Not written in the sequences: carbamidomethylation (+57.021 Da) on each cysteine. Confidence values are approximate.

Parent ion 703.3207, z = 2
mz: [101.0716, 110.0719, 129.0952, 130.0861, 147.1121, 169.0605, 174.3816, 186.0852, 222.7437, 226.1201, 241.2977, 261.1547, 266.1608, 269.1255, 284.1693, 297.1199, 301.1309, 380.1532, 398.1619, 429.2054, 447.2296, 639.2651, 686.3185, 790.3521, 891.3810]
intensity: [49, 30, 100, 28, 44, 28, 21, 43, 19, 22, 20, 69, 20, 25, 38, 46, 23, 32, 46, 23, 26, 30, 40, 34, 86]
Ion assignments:
  147.1121 y1
  284.1693 y2
  447.2296 y3
  790.3521 y6
  891.3810 y7
  130.0861 y1-NH3
  266.1608 y2-H2O
  169.0605 b2-H2O
  297.1199 b3-H2O
  398.1619 b4-H2O
  186.0852 internal GQ
  429.2054 internal VTNN
  101.0716 immonium Q
  110.0719 immonium H
Sequence: EGQTVTNNDYHK (0.90)
Modifications: none | Monoisotopic mass: 1404.6270 Da | Precursor error: -0.1 ppm | Share of listed intensity explained: 57% | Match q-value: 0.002 | Measured neutral mass: 1404.627 Da | Order not fixed by the main ion series: E1-V5, N7-D9

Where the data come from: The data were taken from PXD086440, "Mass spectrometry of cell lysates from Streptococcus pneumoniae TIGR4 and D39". Organisms in this study: Streptococcus pneumoniae TIGR4 and Streptococcus pneumoniae D39. Protein cleavage by trypsin. Mass spectrometer used: Q Exactive HF.